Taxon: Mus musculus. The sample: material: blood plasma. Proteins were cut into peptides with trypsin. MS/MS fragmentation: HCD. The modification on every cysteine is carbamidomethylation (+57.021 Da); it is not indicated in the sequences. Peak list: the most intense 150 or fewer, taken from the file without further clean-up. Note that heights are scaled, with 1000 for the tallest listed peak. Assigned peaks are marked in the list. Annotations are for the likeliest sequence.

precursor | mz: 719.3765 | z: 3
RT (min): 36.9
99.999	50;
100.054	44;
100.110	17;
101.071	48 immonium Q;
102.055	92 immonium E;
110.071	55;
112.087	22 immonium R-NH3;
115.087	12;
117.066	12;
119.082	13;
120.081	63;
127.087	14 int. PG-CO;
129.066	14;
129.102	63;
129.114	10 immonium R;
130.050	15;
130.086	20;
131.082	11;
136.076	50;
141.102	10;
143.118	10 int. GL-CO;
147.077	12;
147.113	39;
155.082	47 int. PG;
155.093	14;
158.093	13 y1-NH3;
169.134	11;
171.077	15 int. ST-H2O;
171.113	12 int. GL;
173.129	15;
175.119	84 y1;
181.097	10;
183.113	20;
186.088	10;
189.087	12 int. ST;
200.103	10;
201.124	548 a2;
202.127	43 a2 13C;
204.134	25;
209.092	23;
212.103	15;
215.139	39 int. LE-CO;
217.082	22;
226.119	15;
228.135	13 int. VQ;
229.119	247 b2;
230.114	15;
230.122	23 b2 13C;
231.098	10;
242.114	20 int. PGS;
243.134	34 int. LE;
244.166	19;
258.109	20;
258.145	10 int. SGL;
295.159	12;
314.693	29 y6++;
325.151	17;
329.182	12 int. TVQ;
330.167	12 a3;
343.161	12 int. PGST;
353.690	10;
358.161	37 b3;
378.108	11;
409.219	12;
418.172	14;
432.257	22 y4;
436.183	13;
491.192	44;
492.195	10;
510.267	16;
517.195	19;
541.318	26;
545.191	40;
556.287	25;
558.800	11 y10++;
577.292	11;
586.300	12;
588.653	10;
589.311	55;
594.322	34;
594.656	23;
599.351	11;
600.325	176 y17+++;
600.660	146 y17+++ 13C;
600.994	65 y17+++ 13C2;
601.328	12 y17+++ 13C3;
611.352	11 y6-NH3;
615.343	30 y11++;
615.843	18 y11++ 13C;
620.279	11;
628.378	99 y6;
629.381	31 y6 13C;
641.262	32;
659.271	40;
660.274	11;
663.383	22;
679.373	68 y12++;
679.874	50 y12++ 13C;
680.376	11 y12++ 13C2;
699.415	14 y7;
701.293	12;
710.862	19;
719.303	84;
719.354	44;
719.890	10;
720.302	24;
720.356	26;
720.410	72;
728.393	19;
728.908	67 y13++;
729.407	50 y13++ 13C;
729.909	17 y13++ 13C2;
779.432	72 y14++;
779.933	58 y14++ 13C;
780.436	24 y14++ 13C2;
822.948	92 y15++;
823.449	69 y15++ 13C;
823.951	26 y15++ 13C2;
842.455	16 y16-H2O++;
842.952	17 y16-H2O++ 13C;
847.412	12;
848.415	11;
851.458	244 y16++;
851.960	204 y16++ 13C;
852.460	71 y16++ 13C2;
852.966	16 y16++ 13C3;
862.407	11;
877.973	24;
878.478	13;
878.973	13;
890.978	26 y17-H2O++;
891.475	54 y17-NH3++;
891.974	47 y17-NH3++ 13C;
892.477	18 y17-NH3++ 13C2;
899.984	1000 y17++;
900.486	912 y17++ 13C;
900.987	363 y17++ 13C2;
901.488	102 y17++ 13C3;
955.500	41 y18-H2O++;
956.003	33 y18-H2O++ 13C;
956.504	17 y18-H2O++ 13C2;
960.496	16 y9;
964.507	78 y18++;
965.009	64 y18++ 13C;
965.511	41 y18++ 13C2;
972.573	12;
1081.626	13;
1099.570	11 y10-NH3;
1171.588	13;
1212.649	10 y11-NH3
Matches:
1) DLEPGSTVQLRCTAPVSGLR (0.99)
PTMs: only the fixed ones | Monoisotopic mass: 2155.1056 Da | Matched intensity: 78% | Bond coverage: 14 of 19 | Source protein: Alpha-1B-glycoprotein (A1bg, Q19LI2) | Location: 332-351 | Precursor neutral mass: 2155.108 Da